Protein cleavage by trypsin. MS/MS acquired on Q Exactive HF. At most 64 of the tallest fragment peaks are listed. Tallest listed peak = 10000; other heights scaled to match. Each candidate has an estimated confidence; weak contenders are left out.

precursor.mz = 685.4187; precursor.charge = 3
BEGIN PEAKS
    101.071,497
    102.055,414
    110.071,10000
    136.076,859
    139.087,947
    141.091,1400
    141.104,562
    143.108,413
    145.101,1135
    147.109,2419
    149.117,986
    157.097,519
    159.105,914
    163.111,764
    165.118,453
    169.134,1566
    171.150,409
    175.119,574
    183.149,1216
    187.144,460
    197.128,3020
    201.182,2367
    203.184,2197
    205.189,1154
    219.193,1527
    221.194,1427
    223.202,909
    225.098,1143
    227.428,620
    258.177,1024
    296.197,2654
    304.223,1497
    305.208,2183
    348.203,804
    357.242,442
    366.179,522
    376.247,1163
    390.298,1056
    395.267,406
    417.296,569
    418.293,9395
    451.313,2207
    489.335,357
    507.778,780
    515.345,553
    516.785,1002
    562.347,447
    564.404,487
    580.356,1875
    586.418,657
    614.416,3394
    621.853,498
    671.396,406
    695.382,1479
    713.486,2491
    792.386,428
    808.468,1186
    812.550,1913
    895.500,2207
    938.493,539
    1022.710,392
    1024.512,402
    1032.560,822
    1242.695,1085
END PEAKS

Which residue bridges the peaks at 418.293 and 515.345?
With a residue mass of 97.053, proline (P) matches the gap of 97.052.

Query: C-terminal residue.
Lysine, K.

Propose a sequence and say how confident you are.
[iTRAQ8plex]-LPVVVPLHSLDEK[iTRAQ8plex]
Reliability: confident
Competing matches: none found

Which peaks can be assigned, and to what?
102.055 Imm-E
110.071 Imm-H
169.134 internal-PV-CO
197.128 internal-PV
225.098 internal-HS
296.197 internal-PVV
348.203 y3++
390.298 a1
395.267 internal-PVVV
418.293 b1
451.313 y1
507.778 y6-H2O++
515.345 b2
516.785 y6++
562.347 y2-H2O
580.356 y2
586.418 a3
614.416 b3
621.853 y8++
671.396 y9++
695.382 y3
713.486 b4
808.468 y4
812.550 b5
895.500 y5
1032.560 y6
1242.695 y8

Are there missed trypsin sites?
It has none.

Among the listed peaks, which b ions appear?
b1, b2, b3, b4 and b5.

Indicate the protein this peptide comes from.
ATP-dependent clpX-like chaperone, mitochondrial (CLPX, A0A452FUF9), residues 500 to 512; it is shared, with other genes numbering 2.